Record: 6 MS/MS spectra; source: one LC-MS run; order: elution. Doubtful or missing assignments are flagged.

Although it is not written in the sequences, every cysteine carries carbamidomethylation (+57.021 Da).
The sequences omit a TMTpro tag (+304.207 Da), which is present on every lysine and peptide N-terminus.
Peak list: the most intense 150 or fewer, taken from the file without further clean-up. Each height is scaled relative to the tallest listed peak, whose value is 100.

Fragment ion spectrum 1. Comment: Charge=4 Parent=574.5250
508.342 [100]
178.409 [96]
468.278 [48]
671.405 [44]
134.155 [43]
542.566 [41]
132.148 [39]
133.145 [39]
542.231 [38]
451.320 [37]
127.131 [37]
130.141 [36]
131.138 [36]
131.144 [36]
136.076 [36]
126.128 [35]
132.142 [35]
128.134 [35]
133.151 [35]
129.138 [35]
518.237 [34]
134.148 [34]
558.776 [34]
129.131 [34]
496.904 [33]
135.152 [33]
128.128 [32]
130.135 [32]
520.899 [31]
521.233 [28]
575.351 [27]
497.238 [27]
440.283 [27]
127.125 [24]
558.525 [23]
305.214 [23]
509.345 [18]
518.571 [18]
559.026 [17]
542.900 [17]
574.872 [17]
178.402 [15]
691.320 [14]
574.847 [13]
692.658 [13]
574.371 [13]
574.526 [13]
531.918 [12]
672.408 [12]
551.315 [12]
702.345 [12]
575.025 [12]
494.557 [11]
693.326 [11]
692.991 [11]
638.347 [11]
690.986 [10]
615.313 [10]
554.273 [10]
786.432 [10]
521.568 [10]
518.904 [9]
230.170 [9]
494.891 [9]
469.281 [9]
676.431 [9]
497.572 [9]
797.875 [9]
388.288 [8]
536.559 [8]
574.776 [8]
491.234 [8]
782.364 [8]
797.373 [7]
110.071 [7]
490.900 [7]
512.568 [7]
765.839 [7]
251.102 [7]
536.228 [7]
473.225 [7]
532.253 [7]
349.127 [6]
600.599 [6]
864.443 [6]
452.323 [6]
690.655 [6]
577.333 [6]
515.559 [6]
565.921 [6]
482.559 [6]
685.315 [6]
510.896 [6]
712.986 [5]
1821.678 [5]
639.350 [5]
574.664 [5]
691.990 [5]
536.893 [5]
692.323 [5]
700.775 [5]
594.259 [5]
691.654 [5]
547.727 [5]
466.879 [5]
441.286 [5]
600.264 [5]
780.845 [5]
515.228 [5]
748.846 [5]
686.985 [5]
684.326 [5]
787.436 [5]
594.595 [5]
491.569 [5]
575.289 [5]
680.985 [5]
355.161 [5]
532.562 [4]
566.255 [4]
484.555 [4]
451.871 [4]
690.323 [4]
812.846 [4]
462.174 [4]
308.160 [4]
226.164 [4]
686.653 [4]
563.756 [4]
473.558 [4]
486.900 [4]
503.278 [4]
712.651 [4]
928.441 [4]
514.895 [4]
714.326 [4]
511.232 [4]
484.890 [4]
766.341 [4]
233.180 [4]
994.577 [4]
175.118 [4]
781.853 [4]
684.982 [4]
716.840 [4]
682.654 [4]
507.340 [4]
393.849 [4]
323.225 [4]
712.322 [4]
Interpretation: YM(ox)SPEQISSQDYGK and a calcium ion in place of two protons (+37.947 Da), position not fixed by the fragments (0.90)
Fragment matches:
| m/z | ion |
|---|---|
| 126.128 | reporter |
| 127.125 | reporter |
| 127.131 | reporter |
| 128.128 | reporter |
| 128.134 | reporter |
| 129.131 | reporter |
| 129.138 | reporter |
| 130.135 | reporter |
| 130.141 | reporter |
| 131.138 | reporter |
| 131.144 | reporter |
| 132.142 | reporter |
| 132.148 | reporter |
| 133.145 | reporter |
| 133.151 | reporter |
| 134.148 | reporter |
| 134.155 | reporter |
| 135.152 | reporter |
| 136.076 | Imm-Y |
| 226.164 | y1++ |
| 305.214 | cleaved tag |
| 355.161 | PEQ internal |
| 440.283 | a1 |
| 441.286 | a1 M+1 |
| 451.320 | y1 |
| 452.323 | y1 M+1 |
| 468.278 | b1 |
| 469.281 | b1 M+1 |
| 508.342 | y2 |
| 509.345 | y2 M+1 |
| 551.315 | b2-CH4SO |
| 558.525 | parent-CH4SO++++ |
| 558.776 | parent-CH4SO++++ M+1 |
| 559.026 | parent-CH4SO++++ M+2 |
| 563.756 | y7++ |
| 574.526 | parent++++ |
| 574.776 | parent++++ M+1 |
| 575.025 | parent++++ M+2 |
| 615.313 | b2 |
| 638.347 | b3-CH4SO |
| 639.350 | b3-CH4SO M+1 |
| 671.405 | y3 |
| 672.408 | y3 M+1 |
| 684.326 | y9++ |
| 702.345 | b3 |
| 748.846 | y10++ |
| 797.373 | y11++ |
| 797.875 | y11++ M+1 |
| 864.443 | b5-CH4SO |
| 928.441 | b5 |

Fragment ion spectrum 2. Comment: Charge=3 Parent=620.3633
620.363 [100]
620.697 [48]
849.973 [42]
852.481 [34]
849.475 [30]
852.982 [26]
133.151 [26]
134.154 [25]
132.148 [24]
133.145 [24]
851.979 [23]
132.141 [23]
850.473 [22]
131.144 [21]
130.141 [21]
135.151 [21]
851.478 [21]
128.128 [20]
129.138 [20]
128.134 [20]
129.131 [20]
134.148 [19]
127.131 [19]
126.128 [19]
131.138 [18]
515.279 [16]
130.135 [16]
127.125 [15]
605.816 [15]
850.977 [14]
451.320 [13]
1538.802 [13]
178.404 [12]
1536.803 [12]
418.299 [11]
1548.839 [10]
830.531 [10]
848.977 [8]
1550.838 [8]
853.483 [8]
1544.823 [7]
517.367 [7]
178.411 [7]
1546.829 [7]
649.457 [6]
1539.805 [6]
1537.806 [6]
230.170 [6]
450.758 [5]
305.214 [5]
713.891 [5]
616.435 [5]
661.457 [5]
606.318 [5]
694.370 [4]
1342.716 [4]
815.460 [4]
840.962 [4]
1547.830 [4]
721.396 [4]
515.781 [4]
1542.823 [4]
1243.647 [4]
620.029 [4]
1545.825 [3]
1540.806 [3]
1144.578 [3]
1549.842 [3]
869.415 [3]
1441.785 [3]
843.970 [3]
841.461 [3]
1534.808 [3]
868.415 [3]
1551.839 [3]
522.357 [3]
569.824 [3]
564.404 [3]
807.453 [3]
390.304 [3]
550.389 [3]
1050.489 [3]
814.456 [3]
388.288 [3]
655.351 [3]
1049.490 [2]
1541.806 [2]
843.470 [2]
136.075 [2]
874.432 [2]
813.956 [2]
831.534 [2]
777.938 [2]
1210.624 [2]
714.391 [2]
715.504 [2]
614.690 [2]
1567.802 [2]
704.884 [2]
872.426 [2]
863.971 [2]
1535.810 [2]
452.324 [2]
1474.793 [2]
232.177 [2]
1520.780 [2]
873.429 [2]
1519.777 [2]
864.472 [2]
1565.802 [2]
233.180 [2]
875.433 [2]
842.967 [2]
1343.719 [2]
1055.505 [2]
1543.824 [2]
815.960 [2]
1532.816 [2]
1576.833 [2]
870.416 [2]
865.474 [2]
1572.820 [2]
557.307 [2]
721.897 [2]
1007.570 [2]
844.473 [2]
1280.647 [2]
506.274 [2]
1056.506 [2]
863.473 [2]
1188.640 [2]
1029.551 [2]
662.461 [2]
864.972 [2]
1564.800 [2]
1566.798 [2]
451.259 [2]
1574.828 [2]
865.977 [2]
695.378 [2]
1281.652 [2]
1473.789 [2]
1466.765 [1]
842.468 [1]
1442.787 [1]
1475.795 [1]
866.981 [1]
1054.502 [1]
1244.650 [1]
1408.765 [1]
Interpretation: LVVVDENDVVK with a sodium ion in place of a proton (+21.982 Da); the site is not settled (0.90)
Fragment matches:
| m/z | ion |
|---|---|
| 126.128 | reporter |
| 127.125 | reporter |
| 127.131 | reporter |
| 128.128 | reporter |
| 128.134 | reporter |
| 129.131 | reporter |
| 129.138 | reporter |
| 130.135 | reporter |
| 130.141 | reporter |
| 131.138 | reporter |
| 131.144 | reporter |
| 132.141 | reporter |
| 132.148 | reporter |
| 133.145 | reporter |
| 133.151 | reporter |
| 134.148 | reporter |
| 134.154 | reporter |
| 135.151 | reporter |
| 305.214 | cleaved tag |
| 390.304 | a1 |
| 418.299 | b1 |
| 450.758 | y5++ |
| 451.259 | y5++ M+1 |
| 451.320 | y1 |
| 452.324 | y1 M+1 |
| 506.274 | y6-H2O++ |
| 515.279 | y6++ |
| 515.781 | y6++ M+1 |
| 517.367 | b2 |
| 550.389 | y2 |
| 614.690 | parent-NH3+++ |
| 616.435 | b3 |
| 620.363 | parent+++ |
| 620.697 | parent+++ M+1 |
| 649.457 | y3 |
| 715.504 | b4 |
| 721.396 | y10++ |
| 721.897 | y10++ M+1 |
| 830.531 | b5 |
| 831.534 | b5 M+1 |
| 1029.551 | y6 |
| 1144.578 | y7 |
| 1210.624 | b8 |
| 1243.647 | y8 |
| 1244.650 | y8 M+1 |
| 1342.716 | y9 |
| 1343.719 | y9 M+1 |
| 1408.765 | b10 |
| 1441.785 | y10 |
| 1442.787 | y10 M+1 |

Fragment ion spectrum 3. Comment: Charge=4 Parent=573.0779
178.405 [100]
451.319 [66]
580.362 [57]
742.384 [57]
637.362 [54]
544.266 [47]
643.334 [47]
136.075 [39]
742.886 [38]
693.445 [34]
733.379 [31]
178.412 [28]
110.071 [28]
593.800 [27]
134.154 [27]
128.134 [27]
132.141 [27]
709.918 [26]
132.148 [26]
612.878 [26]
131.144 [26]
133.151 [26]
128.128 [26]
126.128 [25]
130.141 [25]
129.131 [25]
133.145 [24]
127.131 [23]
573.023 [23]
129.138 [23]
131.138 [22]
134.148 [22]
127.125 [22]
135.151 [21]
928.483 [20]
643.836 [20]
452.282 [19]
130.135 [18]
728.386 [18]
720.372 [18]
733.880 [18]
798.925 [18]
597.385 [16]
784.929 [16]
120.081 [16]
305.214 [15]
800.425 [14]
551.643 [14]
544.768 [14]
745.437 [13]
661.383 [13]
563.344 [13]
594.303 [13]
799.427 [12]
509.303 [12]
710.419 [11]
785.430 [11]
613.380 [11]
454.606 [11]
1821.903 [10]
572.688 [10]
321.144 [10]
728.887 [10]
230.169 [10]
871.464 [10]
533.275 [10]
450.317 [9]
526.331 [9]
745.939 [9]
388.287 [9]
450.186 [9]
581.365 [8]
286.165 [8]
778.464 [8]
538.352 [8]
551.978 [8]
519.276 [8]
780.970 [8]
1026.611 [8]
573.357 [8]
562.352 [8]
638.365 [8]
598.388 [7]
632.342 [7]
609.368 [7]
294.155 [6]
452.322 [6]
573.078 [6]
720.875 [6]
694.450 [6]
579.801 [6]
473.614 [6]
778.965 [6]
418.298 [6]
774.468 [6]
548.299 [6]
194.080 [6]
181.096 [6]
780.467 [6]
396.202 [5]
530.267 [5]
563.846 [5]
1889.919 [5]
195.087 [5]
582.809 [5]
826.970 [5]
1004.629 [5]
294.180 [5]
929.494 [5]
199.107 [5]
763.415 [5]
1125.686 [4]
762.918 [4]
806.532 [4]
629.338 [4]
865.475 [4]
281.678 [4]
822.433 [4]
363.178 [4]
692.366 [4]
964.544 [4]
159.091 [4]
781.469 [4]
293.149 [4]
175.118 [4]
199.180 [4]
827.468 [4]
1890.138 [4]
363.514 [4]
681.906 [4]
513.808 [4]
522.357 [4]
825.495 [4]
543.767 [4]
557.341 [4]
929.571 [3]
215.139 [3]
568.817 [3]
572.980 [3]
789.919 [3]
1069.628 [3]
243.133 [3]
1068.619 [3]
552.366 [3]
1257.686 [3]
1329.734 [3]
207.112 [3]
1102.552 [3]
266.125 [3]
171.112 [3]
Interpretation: none found

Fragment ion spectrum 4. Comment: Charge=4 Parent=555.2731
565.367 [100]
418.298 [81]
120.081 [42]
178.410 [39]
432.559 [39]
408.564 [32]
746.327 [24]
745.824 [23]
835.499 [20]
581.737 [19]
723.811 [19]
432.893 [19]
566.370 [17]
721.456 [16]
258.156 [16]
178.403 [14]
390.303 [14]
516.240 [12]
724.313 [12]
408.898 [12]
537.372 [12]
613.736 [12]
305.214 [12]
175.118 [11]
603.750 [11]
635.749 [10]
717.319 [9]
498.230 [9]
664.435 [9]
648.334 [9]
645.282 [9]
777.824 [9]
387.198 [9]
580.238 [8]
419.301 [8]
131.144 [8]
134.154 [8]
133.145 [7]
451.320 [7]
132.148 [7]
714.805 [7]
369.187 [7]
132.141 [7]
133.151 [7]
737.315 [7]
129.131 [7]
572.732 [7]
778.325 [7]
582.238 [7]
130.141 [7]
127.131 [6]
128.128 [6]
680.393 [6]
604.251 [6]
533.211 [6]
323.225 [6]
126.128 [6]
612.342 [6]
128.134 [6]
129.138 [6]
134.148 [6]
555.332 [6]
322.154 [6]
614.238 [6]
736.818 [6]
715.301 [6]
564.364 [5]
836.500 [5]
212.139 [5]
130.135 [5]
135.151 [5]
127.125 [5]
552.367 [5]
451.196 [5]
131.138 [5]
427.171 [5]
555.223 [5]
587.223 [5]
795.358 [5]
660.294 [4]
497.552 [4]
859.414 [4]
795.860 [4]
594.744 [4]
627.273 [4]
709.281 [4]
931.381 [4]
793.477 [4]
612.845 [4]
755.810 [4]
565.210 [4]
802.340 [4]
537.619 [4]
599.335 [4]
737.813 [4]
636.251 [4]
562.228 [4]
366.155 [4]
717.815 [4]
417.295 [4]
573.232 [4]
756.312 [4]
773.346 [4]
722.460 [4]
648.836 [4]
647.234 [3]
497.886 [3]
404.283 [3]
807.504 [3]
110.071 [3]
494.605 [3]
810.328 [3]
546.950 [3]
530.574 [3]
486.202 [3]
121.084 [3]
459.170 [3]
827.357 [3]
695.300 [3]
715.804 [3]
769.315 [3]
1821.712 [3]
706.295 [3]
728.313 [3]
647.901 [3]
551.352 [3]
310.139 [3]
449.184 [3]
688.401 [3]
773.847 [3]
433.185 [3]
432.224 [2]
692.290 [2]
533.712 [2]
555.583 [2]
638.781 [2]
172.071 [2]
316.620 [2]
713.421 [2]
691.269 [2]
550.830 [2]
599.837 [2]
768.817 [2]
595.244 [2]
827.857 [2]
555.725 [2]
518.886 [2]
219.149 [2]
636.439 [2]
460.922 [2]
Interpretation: LFVGNLPPDITEEEM(ox)R and a calcium ion in place of two protons (+37.947 Da), position not fixed by the fragments (0.90)
Fragment matches:
| m/z | ion |
|---|---|
| 120.081 | Imm-F |
| 121.084 | Imm-F M+1 |
| 126.128 | reporter |
| 127.125 | reporter |
| 127.131 | reporter |
| 128.128 | reporter |
| 128.134 | reporter |
| 129.131 | reporter |
| 129.138 | reporter |
| 130.135 | reporter |
| 130.141 | reporter |
| 131.138 | reporter |
| 131.144 | reporter |
| 132.141 | reporter |
| 132.148 | reporter |
| 133.145 | reporter |
| 133.151 | reporter |
| 134.148 | reporter |
| 134.154 | reporter |
| 135.151 | reporter |
| 172.071 | GN internal |
| 175.118 | y1 |
| 258.156 | y2-CH4SO |
| 305.214 | cleaved tag |
| 322.154 | y2 |
| 387.198 | y3-CH4SO |
| 390.303 | a1 |
| 418.298 | b1 |
| 419.301 | b1 M+1 |
| 433.185 | y3-H2O |
| 451.196 | y3 |
| 516.240 | y4-CH4SO |
| 537.372 | a2 |
| 555.223 | y9-CH4SO++ |
| 555.725 | y9-CH4SO++ M+1 |
| 562.228 | y4-H2O |
| 565.367 | b2 |
| 566.370 | b2 M+1 |
| 580.238 | y4 |
| 587.223 | y9++ |
| 603.750 | y10-CH4SO++ |
| 604.251 | y10-CH4SO++ M+1 |
| 635.749 | y10++ |
| 636.251 | y10++ M+1 |
| 636.439 | a3 |
| 645.282 | y5-CH4SO |
| 660.294 | y11-CH4SO++ |
| 664.435 | b3 |
| 691.269 | y5-H2O |
| 692.290 | y11++ |
| 709.281 | y5 |
| 721.456 | b4 |
| 722.460 | b4 M+1 |
| 745.824 | y13-CH4SO++ |
| 746.327 | y6-CH4SO |
| 768.817 | y13-H2O++ |
| 769.315 | y13-NH3++ |
| 777.824 | y13++ |
| 778.325 | y13++ M+1 |
| 795.358 | y14-CH4SO++ |
| 795.860 | y14-CH4SO++ M+1 |
| 807.504 | a5 |
| 810.328 | y6 |
| 827.357 | y14++ |
| 827.857 | y14++ M+1 |
| 835.499 | b5 |
| 836.500 | b5 M+1 |
| 859.414 | y7-CH4SO |

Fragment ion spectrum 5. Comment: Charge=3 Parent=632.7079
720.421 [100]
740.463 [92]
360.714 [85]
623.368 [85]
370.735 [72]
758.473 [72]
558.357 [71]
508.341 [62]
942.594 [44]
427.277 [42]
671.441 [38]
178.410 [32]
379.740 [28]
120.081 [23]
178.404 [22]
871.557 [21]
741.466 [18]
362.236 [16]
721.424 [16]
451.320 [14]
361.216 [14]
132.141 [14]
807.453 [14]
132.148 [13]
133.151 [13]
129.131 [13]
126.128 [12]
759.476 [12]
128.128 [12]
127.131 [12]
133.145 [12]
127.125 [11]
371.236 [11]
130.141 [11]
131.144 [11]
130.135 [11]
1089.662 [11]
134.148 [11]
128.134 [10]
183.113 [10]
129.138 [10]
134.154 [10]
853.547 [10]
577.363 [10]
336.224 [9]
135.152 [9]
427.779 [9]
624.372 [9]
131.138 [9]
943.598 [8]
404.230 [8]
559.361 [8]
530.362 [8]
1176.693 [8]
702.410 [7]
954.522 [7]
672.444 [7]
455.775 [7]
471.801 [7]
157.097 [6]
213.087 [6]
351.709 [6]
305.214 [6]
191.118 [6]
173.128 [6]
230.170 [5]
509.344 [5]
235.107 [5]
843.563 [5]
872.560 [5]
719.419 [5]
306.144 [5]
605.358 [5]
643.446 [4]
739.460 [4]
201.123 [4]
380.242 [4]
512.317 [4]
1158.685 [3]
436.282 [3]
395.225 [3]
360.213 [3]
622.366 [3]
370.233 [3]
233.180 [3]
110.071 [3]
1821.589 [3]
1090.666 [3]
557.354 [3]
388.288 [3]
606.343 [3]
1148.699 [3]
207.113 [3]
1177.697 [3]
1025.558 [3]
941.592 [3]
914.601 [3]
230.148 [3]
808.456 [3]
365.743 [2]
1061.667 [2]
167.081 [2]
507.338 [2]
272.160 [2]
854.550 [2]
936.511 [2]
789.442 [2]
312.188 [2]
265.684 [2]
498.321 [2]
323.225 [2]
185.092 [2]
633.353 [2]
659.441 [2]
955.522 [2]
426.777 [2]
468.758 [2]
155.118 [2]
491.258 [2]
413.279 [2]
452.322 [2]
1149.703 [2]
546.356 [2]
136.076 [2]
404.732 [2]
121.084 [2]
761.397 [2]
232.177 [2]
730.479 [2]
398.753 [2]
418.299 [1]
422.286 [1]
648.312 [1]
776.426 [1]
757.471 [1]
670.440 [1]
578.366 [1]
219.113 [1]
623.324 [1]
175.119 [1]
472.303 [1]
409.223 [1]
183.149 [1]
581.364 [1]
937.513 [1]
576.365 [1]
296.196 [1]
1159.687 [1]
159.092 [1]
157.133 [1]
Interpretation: GPVLSLAFSPN(deam)GK (0.99)
Elemental formula: C75[13C]14H144N16[15N]4O24
Calculated mass: 1895.1013 Da
Precursor error: +0.3 ppm
Explained intensity: 78%
Order not fixed by the main ion series: none
Fragment matches:
| m/z | ion |
|---|---|
| 120.081 | Imm-F |
| 121.084 | Imm-F M+1 |
| 126.128 | reporter |
| 127.125 | reporter |
| 127.131 | reporter |
| 128.128 | reporter |
| 128.134 | reporter |
| 129.131 | reporter |
| 129.138 | reporter |
| 130.135 | reporter |
| 130.141 | reporter |
| 131.138 | reporter |
| 131.144 | reporter |
| 132.141 | reporter |
| 132.148 | reporter |
| 133.145 | reporter |
| 133.151 | reporter |
| 134.148 | reporter |
| 134.154 | reporter |
| 135.152 | reporter |
| 157.097 | SP-CO internal |
| 167.081 | SP-H2O internal |
| 173.128 | LS-CO internal |
| 183.113 | LS-H2O internal |
| 185.092 | SP internal |
| 191.118 | AF-CO internal |
| 201.123 | LS internal |
| 207.113 | FS-CO internal |
| 213.087 | PN(deam) internal |
| 219.113 | AF internal |
| 235.107 | FS internal |
| 272.160 | SLA internal |
| 305.214 | cleaved tag |
| 306.144 | AFS internal |
| 312.188 | y3++ |
| 360.714 | y4++ |
| 361.216 | y4++ M+1 |
| 362.236 | b1 |
| 395.225 | y5-H2O++ |
| 404.230 | y5++ |
| 404.732 | y5++ M+1 |
| 413.279 | VLSL internal |
| 451.320 | y1 |
| 452.322 | y1 M+1 |
| 468.758 | y6-H2O++ |
| 508.341 | y2 |
| 509.344 | y2 M+1 |
| 530.362 | a3 |
| 558.357 | b3 |
| 559.361 | b3 M+1 |
| 581.364 | PVLSLA internal |
| 605.358 | y3-H2O |
| 606.343 | y3-NH3 |
| 623.368 | y3 |
| 624.372 | y3 M+1 |
| 643.446 | a4 |
| 671.441 | b4 |
| 672.444 | b4 M+1 |
| 702.410 | y4-H2O |
| 719.419 | y11++ |
| 720.421 | y4 |
| 721.424 | y4 M+1 |
| 730.479 | a5 |
| 740.463 | b5-H2O |
| 741.466 | b5-H2O M+1 |
| 758.473 | b5 |
| 759.476 | b5 M+1 |
| 789.442 | y5-H2O |
| 807.453 | y5 |
| 808.456 | y5 M+1 |
| 843.563 | a6 |
| 853.547 | b6-H2O |
| 854.550 | b6-H2O M+1 |
| 871.557 | b6 |
| 872.560 | b6 M+1 |
| 914.601 | a7 |
| 936.511 | y6-H2O |
| 937.513 | y6-H2O M+1 |
| 942.594 | b7 |
| 943.598 | b7 M+1 |
| 954.522 | y6 |
| 955.522 | y6 M+1 |
| 1025.558 | y7 |
| 1061.667 | a8 |
| 1089.662 | b8 |
| 1090.666 | b8 M+1 |
| 1148.699 | a9 |
| 1149.703 | a9 M+1 |
| 1158.685 | b9-H2O |
| 1159.687 | b9-H2O M+1 |
| 1176.693 | b9 |
| 1177.697 | b9 M+1 |

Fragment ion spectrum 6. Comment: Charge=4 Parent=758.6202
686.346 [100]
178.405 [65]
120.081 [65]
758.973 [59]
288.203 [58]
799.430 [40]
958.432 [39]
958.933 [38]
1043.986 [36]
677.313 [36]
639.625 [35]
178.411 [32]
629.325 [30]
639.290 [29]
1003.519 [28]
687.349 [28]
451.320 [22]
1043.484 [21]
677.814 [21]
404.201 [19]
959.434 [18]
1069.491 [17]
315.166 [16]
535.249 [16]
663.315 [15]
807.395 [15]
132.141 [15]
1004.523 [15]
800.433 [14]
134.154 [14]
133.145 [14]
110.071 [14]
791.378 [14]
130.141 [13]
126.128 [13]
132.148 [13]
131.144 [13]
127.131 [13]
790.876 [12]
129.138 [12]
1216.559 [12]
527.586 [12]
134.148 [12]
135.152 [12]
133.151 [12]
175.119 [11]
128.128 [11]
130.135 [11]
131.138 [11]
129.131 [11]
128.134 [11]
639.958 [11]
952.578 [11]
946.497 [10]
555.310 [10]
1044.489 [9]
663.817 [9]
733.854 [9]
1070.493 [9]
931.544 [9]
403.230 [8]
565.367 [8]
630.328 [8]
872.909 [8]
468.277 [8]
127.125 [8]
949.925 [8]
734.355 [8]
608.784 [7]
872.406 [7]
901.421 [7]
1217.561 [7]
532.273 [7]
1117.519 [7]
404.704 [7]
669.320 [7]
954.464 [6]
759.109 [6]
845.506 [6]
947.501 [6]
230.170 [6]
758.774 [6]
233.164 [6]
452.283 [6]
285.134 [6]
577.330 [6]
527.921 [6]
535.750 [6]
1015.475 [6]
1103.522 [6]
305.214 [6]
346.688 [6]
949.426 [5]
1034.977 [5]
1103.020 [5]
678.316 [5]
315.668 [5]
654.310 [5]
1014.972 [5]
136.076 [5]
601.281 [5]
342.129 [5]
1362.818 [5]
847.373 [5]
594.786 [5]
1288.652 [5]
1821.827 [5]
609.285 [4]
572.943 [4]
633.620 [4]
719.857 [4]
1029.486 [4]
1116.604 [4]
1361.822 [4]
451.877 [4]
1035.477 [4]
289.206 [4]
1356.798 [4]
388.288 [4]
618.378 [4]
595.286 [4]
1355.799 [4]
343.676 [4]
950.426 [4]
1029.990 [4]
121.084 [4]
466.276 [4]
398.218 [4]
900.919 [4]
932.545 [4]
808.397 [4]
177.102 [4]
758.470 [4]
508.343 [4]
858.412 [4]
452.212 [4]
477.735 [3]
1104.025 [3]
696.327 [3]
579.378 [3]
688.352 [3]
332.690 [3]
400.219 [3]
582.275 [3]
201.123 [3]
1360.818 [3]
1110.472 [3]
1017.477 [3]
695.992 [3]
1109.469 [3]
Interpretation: YSHDFN(deam)FHINYGDLGFLGPEDLR (0.99)
Elemental formula: C134[13C]7H196N32[15N]2O41
Calculated mass: 3030.4473 Da
Precursor error: +1.5 ppm
Explained intensity: 76%
Order not fixed by the main ion series: none
Fragment matches:
| m/z | ion |
|---|---|
| 110.071 | Imm-H |
| 120.081 | Imm-F |
| 121.084 | Imm-F M+1 |
| 126.128 | reporter |
| 127.125 | reporter |
| 127.131 | reporter |
| 128.128 | reporter |
| 128.134 | reporter |
| 129.131 | reporter |
| 129.138 | reporter |
| 130.135 | reporter |
| 130.141 | reporter |
| 131.138 | reporter |
| 131.144 | reporter |
| 132.141 | reporter |
| 132.148 | reporter |
| 133.145 | reporter |
| 133.151 | reporter |
| 134.148 | reporter |
| 134.154 | reporter |
| 135.152 | reporter |
| 136.076 | Imm-Y |
| 175.119 | y1 |
| 285.134 | FH internal |
| 288.203 | y2 |
| 289.206 | y2 M+1 |
| 305.214 | cleaved tag |
| 315.166 | y5++ |
| 315.668 | y5++ M+1 |
| 342.129 | PED internal |
| 343.676 | y6++ |
| 346.688 | b3++ |
| 398.218 | FHI internal |
| 400.219 | y7++ |
| 403.230 | y3 |
| 404.201 | b4++ |
| 404.704 | b4++ M+1 |
| 451.877 | b8+++ |
| 452.212 | b8+++ M+1 |
| 468.277 | b1 |
| 477.735 | b5++ |
| 527.586 | b10+++ |
| 527.921 | b10+++ M+1 |
| 532.273 | y4 |
| 535.249 | b6++ |
| 535.750 | b6++ M+1 |
| 555.310 | b2 |
| 608.784 | b7++ |
| 609.285 | b7++ M+1 |
| 629.325 | y5 |
| 630.328 | y5 M+1 |
| 639.290 | b13+++ |
| 639.625 | b13+++ M+1 |
| 639.958 | b13+++ M+2 |
| 669.320 | y6-NH3 |
| 677.313 | b8++ |
| 677.814 | b8++ M+1 |
| 678.316 | b8++ M+2 |
| 686.346 | y6 |
| 687.349 | y6 M+1 |
| 688.352 | y6 M+2 |
| 695.992 | b15+++ |
| 696.327 | b15+++ M+1 |
| 733.854 | b9++ |
| 734.355 | b9++ M+1 |
| 790.876 | b10++ |
| 791.378 | b10++ M+1 |
| 799.430 | y7 |
| 800.433 | y7 M+1 |
| 807.395 | b4 |
| 808.397 | b4 M+1 |
| 872.406 | b11++ |
| 872.909 | b11++ M+1 |
| 900.919 | b12++ |
| 901.421 | b12++ M+1 |
| 946.497 | y8 |
| 947.501 | y8 M+1 |
| 949.426 | b13-H2O++ |
| 949.925 | b13-NH3++ |
| 950.426 | b13-NH3++ M+1 |
| 954.464 | b5 |
| 958.432 | b13++ |
| 958.933 | b13++ M+1 |
| 959.434 | b13++ M+2 |
| 1003.519 | y9 |
| 1004.523 | y9 M+1 |
| 1014.972 | b14++ |
| 1015.475 | b14++ M+1 |
| 1034.977 | b15-NH3++ |
| 1035.477 | b15-NH3++ M+1 |
| 1043.484 | b15++ |
| 1043.986 | b15++ M+1 |
| 1044.489 | b15++ M+2 |
| 1069.491 | b6 |
| 1070.493 | b6 M+1 |
| 1116.604 | y10 |
| 1216.559 | b7 |
| 1217.561 | b7 M+1 |
| 1288.652 | y12 |

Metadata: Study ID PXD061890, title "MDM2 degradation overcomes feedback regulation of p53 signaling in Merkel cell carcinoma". The specimen is from Homo sapiens. Cleaved with trypsin. Acquired on Orbitrap Fusion Lumos with HCD.